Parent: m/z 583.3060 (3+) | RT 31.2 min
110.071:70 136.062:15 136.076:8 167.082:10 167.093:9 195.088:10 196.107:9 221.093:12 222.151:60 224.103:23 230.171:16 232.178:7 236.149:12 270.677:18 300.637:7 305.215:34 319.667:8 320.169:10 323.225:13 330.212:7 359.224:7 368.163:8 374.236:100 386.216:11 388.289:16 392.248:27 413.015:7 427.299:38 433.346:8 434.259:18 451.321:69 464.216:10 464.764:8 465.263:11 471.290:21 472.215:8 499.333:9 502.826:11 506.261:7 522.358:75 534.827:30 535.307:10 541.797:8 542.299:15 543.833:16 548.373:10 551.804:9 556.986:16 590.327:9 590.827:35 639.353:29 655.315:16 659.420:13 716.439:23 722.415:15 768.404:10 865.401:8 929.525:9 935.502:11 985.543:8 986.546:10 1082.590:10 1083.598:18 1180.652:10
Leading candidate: [TMTpro]-S[Phospho]PPPGPDGHAK[TMTpro]
ID confidence: near certain, 99%
Modifications: a TMTpro tag on the N-terminus, phosphorylation on S1 and a TMTpro tag on K11 | Calculated monoisotopic mass: 1746.8951 Da | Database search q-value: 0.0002 | Source protein: tRNA (guanine-N(7)-)-methyltransferase non-catalytic subunit WDR4 (WDR4, P57081) | Residues: 391-401 | Organism: Homo sapiens | Precursor neutral mass: 1746.896 Da | Order not fixed by the main ion series: P6-D7
Assignments:
451.321: y1
522.358: y2
659.420: y3
330.212: y3²⁺
716.439: y4
464.764: y6²⁺
985.543: y7
1082.590: y8
541.797: y8²⁺
590.327: y9²⁺
472.215: b1
471.290: b2-H3PO4
722.415: b5-H3PO4
464.216: int(PPGPD)
110.071: imm. H
305.215: tag ion
986.546: y7 13C

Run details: Organism: Homo sapiens. Recorded for this sample: strain: HEC-50B; material: cells; time: 12 days culture; extract: phosphopeptides (Fe-NTA enrichment); mixed conditions: wild type and MAPK14 knockout, 2D monolayer and 3D spheroid; fraction: 3. Cleavage enzyme: trypsin. Fragment spectra were generated by HCD and measured on Orbitrap Exploris 480.